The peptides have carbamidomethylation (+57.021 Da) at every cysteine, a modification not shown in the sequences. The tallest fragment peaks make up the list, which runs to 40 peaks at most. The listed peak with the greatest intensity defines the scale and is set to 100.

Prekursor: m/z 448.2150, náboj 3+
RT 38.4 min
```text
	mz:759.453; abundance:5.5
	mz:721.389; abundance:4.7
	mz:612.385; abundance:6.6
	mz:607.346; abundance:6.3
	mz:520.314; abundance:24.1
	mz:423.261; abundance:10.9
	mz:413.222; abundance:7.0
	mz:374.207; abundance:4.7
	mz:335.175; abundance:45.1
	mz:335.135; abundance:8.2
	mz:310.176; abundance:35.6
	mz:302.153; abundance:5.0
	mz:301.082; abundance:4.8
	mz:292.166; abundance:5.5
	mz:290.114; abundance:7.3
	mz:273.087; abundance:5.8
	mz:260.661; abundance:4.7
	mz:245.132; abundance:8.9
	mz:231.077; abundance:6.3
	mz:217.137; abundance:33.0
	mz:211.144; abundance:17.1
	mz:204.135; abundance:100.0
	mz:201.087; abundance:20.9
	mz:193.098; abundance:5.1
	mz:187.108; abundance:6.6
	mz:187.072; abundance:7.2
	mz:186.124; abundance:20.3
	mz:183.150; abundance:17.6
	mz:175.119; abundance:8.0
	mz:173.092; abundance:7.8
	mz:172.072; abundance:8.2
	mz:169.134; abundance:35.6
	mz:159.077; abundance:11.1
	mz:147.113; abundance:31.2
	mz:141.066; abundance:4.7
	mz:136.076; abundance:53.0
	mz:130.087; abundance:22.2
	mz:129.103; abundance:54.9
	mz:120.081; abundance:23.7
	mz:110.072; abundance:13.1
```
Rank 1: NGYTGENSPLYK (99%)
Elemental formula: C59H87N15O21
Precursor error: +2.3 ppm
Matched intensity: 39%
Bonds covered: 8 of 11
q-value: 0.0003
Precursor neutral mass: 1341.623 Da
What each peak is: 147.113 [y1], 310.176 [y2], 423.261 [y3], 520.314 [y4], 260.661 [y4²⁺], 607.346 [y5], 721.389 [y6], 172.072 [b2], 335.135 [b3], 129.103 [y1-H2O], 130.087 [y1-NH3], 292.166 [y2-H2O], 374.207 [PLY internal], 136.076 [immonium Y]

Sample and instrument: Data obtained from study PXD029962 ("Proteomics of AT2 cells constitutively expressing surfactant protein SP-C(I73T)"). The sample derives from Mus musculus. Recorded for this sample: strain: C57BL/6J; material: isolated lung alveolar type 2 cells; genotype: Sftpc I73T knock-in (I73T/CreERT). Enzymatic digestion was performed using trypsin. Run on Q Exactive HF, fragmented with HCD.